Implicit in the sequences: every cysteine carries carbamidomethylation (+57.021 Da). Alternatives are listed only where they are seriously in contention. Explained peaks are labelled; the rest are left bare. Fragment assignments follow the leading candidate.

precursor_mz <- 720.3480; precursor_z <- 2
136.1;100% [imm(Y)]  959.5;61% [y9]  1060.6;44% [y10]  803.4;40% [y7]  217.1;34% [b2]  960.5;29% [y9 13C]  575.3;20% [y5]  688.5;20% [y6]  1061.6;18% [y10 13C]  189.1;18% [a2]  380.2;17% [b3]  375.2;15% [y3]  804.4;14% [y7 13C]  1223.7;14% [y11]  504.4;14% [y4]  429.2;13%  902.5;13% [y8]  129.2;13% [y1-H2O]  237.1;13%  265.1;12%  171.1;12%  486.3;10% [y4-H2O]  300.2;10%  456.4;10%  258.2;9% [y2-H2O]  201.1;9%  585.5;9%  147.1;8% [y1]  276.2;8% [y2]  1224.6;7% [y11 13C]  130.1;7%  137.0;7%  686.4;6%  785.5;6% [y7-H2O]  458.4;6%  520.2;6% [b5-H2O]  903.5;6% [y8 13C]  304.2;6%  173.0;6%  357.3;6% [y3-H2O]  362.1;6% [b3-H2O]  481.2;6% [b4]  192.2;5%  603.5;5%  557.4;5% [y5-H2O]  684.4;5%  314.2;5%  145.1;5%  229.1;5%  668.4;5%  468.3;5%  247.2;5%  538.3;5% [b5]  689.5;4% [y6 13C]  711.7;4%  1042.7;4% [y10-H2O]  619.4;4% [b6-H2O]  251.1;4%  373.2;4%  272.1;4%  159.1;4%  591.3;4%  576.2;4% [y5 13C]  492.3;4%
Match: TDYTGVDIAEVEK (99%)
PTMs: none
Elemental formula: C62H98N14O25
Precursor mass error: -0.9 ppm
Precursor neutral mass: 1438.681 Da
Order taken from the database: T1-D2

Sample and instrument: Biological source: Exaiptasia diaphana. Sample details: material: host tissue fraction (symbionts removed). Digestion protease: trypsin. These are HCD spectra acquired on Orbitrap Fusion Lumos. Low-resolution MS/MS; allow 0.5 m/z on fragment masses.